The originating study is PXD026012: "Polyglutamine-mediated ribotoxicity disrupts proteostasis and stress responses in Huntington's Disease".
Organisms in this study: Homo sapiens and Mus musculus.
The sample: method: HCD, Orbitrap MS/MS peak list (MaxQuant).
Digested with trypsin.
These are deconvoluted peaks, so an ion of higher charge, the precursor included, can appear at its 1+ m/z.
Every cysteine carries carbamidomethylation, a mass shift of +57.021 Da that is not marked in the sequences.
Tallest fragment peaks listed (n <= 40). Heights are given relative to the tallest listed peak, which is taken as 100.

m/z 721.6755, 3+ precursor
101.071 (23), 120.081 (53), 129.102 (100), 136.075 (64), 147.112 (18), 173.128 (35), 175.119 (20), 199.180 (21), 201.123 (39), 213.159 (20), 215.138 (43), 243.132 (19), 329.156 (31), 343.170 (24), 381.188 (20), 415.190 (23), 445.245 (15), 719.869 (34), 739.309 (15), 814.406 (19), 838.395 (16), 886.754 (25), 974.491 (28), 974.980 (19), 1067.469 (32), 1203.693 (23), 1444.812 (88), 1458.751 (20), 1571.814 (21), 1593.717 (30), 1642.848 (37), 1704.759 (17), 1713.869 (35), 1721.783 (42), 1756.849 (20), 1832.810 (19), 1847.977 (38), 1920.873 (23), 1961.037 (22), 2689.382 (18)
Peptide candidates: no reliable match